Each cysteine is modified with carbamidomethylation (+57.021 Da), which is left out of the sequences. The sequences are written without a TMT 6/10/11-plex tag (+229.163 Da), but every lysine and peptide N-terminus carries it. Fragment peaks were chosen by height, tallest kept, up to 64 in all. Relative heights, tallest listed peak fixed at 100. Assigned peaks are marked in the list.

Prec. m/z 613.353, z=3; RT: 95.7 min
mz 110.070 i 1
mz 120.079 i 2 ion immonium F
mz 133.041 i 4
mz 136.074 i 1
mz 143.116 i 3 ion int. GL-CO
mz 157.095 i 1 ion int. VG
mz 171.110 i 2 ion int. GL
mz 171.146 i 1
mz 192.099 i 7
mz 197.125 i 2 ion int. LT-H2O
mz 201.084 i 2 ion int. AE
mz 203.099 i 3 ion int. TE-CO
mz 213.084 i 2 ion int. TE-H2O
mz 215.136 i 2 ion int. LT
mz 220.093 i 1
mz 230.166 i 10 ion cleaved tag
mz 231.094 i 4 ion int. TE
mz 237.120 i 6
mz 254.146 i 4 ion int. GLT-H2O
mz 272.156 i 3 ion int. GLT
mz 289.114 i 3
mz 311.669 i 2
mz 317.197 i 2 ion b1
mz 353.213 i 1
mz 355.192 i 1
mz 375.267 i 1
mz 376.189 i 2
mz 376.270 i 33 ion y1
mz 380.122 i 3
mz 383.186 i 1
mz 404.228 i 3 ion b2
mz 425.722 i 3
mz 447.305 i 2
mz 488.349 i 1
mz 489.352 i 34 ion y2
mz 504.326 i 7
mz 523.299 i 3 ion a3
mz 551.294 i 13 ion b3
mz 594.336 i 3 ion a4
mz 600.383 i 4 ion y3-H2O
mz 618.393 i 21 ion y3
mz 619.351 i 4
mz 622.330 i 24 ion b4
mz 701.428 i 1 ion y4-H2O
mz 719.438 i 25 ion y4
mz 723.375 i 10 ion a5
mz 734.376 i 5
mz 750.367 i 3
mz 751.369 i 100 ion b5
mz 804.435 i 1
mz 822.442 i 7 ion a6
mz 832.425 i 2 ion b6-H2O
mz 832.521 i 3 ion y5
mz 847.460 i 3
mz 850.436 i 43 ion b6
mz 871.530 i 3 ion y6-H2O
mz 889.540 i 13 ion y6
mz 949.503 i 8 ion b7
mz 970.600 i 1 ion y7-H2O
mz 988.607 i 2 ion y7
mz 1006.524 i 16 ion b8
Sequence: SSFAEVVGLTELK
P(correct): 0.99
Lower-ranked matches: none close
Calculated monoisotopic mass: 1837.0603 Da | Bond coverage: 12 of 12 | Species: Mus musculus

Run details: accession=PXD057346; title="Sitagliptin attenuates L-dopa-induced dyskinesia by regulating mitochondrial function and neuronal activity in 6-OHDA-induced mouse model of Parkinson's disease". The biological source of the sample is Mus musculus. Striatal proteins digested on S-Trap with trypsin/LysC, TMT 11-plex labelled, pooled, high-pH reversed-phase fractionated into 24 fractions; nanoLC on C18 with Orbitrap Exploris 240 plus FAIMS Pro (CV -45/-60), HCD MS/MS. The sample: run type: fraction series; material: striatum; mixed conditions: vehicle + L-dopa and sitagliptin + L-dopa; fraction: fraction 11. enzyme=trypsin. The fragmentation method was HCD, and the measurements were made on Orbitrap Exploris 240.